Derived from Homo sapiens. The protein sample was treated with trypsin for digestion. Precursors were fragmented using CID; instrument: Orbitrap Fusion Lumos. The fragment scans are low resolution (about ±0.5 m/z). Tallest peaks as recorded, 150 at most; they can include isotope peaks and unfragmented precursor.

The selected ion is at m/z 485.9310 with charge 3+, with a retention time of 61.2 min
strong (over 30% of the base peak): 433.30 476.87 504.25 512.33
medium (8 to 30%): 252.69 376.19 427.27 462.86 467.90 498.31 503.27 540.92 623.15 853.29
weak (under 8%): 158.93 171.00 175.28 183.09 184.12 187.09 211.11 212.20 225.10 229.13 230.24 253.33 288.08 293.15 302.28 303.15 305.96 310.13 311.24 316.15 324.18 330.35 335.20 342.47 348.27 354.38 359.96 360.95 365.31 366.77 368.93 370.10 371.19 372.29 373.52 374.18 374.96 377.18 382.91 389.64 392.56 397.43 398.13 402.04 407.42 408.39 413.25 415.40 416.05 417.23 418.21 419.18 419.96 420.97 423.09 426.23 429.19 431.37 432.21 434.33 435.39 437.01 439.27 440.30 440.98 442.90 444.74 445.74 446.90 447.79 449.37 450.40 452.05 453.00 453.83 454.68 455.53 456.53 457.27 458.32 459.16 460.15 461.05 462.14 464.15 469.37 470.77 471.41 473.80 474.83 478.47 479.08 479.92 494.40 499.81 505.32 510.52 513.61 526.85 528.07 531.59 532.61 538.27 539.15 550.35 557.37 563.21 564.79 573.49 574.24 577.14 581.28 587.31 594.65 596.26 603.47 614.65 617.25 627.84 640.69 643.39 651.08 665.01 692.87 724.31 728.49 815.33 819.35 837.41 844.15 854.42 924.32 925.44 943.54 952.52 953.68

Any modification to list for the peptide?
Yes, the peptide has a TMT 6/10/11-plex tag on K11.

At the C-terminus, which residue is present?
The residue is lysine (K).

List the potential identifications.
DAHLTWEVAGK[TMT6plex] [98%]

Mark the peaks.
433.30	y2+
512.33	b9++
476.87	b8++
504.25	y3+
467.90	b8-H2O++
853.29	b7+
427.27	b7++
376.19	y1+
252.69	y3++
503.27	b9-H2O++
540.92	b10++
952.52	b8+
434.33	y2+ isotope
302.28	y4++
505.32	y3+ isotope
437.01	b4+
854.42	b7+ isotope
603.47	y4+
953.68	b8+ isotope
377.18	y1+ isotope